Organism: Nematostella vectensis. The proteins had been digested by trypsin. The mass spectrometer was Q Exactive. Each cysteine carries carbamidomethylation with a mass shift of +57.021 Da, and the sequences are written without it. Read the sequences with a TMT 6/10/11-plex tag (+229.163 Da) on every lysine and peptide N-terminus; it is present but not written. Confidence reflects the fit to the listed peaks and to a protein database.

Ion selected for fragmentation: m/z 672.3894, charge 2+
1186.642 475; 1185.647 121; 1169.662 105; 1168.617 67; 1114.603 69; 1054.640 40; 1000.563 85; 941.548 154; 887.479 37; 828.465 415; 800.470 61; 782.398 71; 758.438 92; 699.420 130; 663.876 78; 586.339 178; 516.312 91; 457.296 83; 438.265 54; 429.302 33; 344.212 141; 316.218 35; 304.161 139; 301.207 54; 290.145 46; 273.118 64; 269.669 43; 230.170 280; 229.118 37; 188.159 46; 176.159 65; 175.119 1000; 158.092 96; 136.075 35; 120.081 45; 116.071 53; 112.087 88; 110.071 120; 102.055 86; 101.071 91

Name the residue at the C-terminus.
Arginine (R).

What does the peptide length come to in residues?
Peptide length = 9 residues.

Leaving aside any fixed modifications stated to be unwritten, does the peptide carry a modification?
No, there is none to report.

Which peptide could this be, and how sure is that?
NLELEIIDR
Certainty: confident

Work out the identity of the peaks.
175.119 y1 | 290.145 y2 | 516.312 y4 | 758.438 y6 | 887.479 y7 | 1000.563 y8 | 344.212 b1 | 457.296 b2 | 586.339 b3 | 699.420 b4 | 828.465 b5 | 941.548 b6 | 1054.640 b7 | 1169.662 b8 | 158.092 y1-NH3 | 273.118 y2-NH3 | 316.218 a1 | 429.302 a2 | 800.470 a5 | 663.876 parent-NH3²⁺ | 229.118 internal-ID | 102.055 imm E | 112.087 imm R-NH3 | 230.170 intact tag

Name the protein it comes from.
Major facilitator superfamily domain-containing protein 12 (NEMVEDRAFT_v1g102846, A7S3B7), residues 227 to 235 (shared; other genes: 1).

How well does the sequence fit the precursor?
Computed m/z 672.3902, giving -1.2 ppm error.

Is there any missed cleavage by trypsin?
The peptide contains none.